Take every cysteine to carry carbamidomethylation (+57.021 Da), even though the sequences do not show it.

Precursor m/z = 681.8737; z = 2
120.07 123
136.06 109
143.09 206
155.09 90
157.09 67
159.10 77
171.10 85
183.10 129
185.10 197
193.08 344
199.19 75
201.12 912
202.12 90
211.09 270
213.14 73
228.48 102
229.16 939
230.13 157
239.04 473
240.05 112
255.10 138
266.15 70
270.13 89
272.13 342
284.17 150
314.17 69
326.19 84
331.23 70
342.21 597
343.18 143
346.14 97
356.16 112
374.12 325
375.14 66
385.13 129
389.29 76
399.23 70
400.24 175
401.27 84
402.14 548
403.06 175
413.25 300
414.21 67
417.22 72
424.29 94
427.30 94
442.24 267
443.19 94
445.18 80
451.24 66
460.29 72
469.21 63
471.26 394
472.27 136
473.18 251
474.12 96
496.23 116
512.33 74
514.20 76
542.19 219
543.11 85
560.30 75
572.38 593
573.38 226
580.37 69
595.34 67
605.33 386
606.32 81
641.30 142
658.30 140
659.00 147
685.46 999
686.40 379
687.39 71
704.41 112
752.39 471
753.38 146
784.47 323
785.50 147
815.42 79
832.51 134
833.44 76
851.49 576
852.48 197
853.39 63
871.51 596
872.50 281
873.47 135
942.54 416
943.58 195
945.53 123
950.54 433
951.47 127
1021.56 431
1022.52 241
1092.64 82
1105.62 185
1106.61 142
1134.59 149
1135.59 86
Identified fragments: {"y1": 155.09, "y2": 284.17, "y4": 442.24, "y5": 605.33, "y6": 752.39, "y7": 851.49, "y8": 950.54, "y9": 1021.56, "y10": 1134.59, "b2": 229.16, "b3": 342.21, "b4": 413.25, "b5": 512.33, "y2-H2O": 266.15, "y4-H2O": 424.29, "y7-H2O++": 417.22, "b2-H2O": 211.09, "a2": 201.12, "a3": 314.17, "y3 or a4": 385.13, "Imm-F": 120.07, "Imm-Y": 136.06, "b4 13C": 414.21, "y4 13C": 443.19, "y5 13C": 606.32, "y6 13C": 753.38, "y7 13C": 852.48, "y8 13C": 951.47, "y9 13C": 1022.52, "y10 13C": 1135.59}
Leading candidate: DLLAVVFYGTEK[+8.0142] (secure, 99%)
Modified residues: a heavy SILAC label on K12
Chemical formula: C58[13C]6H99N11[15N]2O19
Monoisotopic mass: 1361.7322 Da
Explained intensity: 38%
Backbone bonds with an ion: 9 of 11
Protein match: X-ray repair cross-complementing protein 6 (XRCC6, P12956)
Residues: 81-92
Observed mass: 1361.733 Da

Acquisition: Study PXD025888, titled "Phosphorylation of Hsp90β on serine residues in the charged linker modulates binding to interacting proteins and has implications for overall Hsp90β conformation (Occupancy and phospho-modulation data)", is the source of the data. The sample analysed here came from Homo sapiens. Tandem mass spectra were obtained on Orbitrap Fusion. Low-resolution MS/MS; allow 0.5 m/z on fragment masses.